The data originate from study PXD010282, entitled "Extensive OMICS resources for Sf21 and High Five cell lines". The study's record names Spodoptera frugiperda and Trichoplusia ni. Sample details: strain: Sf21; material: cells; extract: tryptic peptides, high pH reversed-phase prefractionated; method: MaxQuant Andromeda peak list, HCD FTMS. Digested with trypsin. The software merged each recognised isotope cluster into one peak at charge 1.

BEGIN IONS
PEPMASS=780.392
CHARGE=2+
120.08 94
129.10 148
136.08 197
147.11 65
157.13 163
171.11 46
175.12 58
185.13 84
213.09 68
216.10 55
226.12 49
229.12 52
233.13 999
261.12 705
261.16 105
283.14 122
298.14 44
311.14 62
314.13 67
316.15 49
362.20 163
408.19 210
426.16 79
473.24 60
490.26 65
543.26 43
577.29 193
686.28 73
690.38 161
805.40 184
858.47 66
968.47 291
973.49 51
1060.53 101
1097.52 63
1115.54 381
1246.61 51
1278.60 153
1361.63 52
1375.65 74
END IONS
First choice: LAPYFYDLSQTNK - 99%
Molecular formula: C73H106N16O22
Bonds covered: 11 of 12
Organism: Spodoptera frugiperda
Observed mass: 1558.769 Da
Fragment matches:
* 233.13 = internal PY-CO
* 261.12 = internal PY
* 1115.54 = y9+
* 968.47 = y8+
* 408.19 = internal PYF
* 136.08 = imm. Y
* 577.29 = y5+
* 805.40 = y7+
* 157.13 = a2+
* 362.20 = y3+
* 690.38 = y6+
* 1278.60 = y10+
* 129.10 = y1-H2O+
* 283.14 = internal YF-CO
* 261.16 = y2+
* 120.08 = imm. F
* 185.13 = b2+
* 426.16 = internal FYD
* 1375.65 = y11+
* 686.28 = internal PYFYD
* 490.26 = y4+
* 147.11 = y1+
* 1097.52 = y9-H2O+
* 311.14 = internal YF
* 473.24 = y4-NH3+
* 216.10 = internal SQ
* 229.12 = internal DL